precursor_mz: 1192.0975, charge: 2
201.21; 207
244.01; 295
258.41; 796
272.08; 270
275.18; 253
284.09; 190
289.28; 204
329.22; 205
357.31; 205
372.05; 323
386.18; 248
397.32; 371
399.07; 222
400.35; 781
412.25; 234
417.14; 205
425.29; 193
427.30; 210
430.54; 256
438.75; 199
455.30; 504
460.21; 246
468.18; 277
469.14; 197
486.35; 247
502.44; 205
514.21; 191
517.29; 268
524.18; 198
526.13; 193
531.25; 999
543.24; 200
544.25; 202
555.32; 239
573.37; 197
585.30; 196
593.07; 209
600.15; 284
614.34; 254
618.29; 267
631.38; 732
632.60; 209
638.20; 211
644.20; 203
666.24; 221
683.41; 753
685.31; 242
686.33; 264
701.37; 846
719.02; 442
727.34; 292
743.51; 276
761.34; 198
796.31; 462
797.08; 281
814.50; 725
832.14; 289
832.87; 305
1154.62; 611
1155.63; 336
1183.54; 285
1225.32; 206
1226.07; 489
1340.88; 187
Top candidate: AAEQMSTLPIDAPSPLENLEQK at M+1, 85%
Formula: C102H168N26O37S
Calculated monoisotopic mass: 2381.1784 Da
Backbone bonds with an ion: 11 of 21
Neutral mass: 2382.180 Da (M+1 peak)
Assigned peaks: 275.18 = y2; 517.29 = y4; 631.38 = y5; 1154.62 = y10; 1340.88 = y12; 727.34 = y13 2+; 832.87 = y15 2+; 272.08 = b3; 400.35 = b4; 531.25 = b5; 618.29 = b6; 386.18 = y3-H2O; 614.34 = y5-NH3; 514.21 = b5-NH3; 600.15 = b6-H2O; 701.37 = b7-H2O; 814.50 = b8-H2O; 244.01 = a3; 1155.63 = y10 isotope

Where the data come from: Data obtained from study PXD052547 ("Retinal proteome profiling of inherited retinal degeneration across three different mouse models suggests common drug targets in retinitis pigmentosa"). Sample source (organism): Mus musculus. Sample details: material: retina; genotype: RhoP23H/WT heterozygous; health: retinitis pigmentosa model (autosomal dominant). Enzymatic digestion was performed using trypsin. These are HCD spectra acquired on Orbitrap Fusion Lumos. Fragments were measured at unit resolution, so match them within 0.5 m/z.